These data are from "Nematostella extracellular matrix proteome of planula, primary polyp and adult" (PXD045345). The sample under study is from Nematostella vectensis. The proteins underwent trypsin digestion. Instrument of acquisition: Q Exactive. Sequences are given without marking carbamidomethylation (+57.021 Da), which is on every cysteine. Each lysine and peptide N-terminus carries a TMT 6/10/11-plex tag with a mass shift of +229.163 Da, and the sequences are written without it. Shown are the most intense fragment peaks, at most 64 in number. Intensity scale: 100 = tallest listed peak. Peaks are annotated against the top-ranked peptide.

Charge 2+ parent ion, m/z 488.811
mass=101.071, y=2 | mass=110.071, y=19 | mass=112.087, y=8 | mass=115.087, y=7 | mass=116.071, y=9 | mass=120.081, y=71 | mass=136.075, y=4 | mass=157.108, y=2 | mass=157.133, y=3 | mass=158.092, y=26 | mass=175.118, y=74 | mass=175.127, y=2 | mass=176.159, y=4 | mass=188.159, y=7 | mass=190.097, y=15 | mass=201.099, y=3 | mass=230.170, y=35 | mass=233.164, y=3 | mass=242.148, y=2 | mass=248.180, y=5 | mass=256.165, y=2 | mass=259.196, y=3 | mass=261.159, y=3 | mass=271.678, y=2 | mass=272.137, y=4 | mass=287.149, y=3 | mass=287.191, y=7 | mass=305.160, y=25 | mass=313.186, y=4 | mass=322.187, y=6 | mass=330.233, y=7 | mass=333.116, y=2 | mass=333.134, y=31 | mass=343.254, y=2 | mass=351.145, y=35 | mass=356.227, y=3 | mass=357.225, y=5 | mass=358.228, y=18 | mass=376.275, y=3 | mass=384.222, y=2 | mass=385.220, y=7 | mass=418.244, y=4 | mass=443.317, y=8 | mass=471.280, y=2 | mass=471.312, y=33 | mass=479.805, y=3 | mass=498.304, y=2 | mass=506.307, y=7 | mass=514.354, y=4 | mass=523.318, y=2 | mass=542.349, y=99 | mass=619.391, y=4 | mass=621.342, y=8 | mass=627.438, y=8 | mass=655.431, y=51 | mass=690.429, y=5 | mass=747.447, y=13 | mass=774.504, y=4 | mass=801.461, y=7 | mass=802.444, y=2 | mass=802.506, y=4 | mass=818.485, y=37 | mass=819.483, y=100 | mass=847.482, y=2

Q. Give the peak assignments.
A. [(175.12, "y1"), (322.19, "y2"), (506.31, "y4"), (619.39, "y5"), (690.43, "y6"), (287.19, "b1"), (358.23, "b2"), (471.31, "b3"), (542.35, "b4"), (655.43, "b5"), (802.51, "b6"), (157.11, "y1-H2O"), (158.09, "y1-NH3"), (305.16, "y2-NH3"), (418.24, "y3-NH3"), (259.20, "a1"), (330.23, "a2"), (443.32, "a3"), (514.35, "a4"), (627.44, "a5"), (774.50, "a6"), (479.81, "precursor-H2O^2+"), (233.16, "int LF-CO"), (256.17, "int AIA"), (261.16, "int LF"), (112.09, "Imm-R-NH3"), (120.08, "Imm-F"), (230.17, "cleaved tag")]

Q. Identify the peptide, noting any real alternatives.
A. GAIALFR
How sure: almost certain

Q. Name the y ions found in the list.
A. y1, y2, y4, y5 and y6.

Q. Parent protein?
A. Uncharacterized protein (NEMVEDRAFT_v1g122725, A7SLI3), residues 81 to 87.

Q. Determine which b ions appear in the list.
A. b1, b2, b3, b4, b5 and b6.